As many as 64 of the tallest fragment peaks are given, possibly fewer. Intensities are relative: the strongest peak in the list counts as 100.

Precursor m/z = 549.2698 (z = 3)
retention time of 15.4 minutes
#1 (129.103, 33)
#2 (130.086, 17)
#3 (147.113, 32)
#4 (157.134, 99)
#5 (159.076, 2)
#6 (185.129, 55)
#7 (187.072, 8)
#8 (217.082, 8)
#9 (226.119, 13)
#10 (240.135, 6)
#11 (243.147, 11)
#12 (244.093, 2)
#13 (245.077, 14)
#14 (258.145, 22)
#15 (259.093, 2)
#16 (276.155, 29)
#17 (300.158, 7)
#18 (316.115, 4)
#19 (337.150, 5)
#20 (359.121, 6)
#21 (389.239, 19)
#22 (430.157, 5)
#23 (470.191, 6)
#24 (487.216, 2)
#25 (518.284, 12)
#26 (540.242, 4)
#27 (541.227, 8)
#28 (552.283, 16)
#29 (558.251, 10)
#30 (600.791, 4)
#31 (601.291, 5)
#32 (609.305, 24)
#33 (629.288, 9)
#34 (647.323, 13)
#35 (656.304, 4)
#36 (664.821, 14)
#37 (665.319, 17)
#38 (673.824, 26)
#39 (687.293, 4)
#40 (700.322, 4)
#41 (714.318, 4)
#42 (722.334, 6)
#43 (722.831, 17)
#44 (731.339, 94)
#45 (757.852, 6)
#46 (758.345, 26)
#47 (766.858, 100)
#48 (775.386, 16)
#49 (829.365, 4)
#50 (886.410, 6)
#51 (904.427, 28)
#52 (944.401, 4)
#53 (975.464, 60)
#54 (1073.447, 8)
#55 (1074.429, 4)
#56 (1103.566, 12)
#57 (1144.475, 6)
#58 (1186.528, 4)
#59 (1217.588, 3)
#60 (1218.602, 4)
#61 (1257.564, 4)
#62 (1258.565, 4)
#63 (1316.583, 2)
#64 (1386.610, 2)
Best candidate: LADENKAEQEEIEK
How sure: high, 99%
PTMs: none | Monoisotopic mass: 1644.7843 Da | Explained intensity: 87% | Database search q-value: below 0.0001 | Organism: Photorhabdus laumondii | Neutral mass: 1644.788 Da | Order not shown by the fragments: none
Matched peaks:
y13 2+: 766.858
a2: 157.134
y12 2+: 731.339
y8: 975.464
b2: 185.129
y1-H2O: 129.103
y1: 147.113
y2: 276.155
y7: 904.427
y11 2+: 673.824
y10 2+: 609.305
y2-H2O: 258.145
y3: 389.239
y1-NH3: 130.086
y11-NH3 2+: 665.319
y12-NH3 2+: 722.831
y6: 775.386
y9 2+: 552.283
y11-H2O 2+: 664.821
int DE: 245.077
y5: 647.323
y4: 518.284
y9: 1103.566
int NK: 243.147
b11 2+: 629.288
int DE-CO: 217.082
int AD: 187.072
b3: 300.158
y13-H2O 2+: 757.852
y12-H2O 2+: 722.334
y7-H2O: 886.410
int DEN: 359.121
y10-NH3 2+ isotope: 601.291
int ADEN: 430.157
y10-NH3 2+: 600.791
b11 isotope: 1258.565
b11: 1257.564
int ADE: 316.115
y10 isotope: 1218.602
y10: 1217.588
int AD-CO: 159.076
int EE: 259.093
int EN: 244.093
int DENK: 487.216

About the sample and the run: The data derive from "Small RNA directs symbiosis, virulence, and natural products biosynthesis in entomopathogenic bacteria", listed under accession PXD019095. Sampled organism(s): Photorhabdus laumondii. Proteins were subjected to digestion with trypsin. Analysis was carried out on Q Exactive.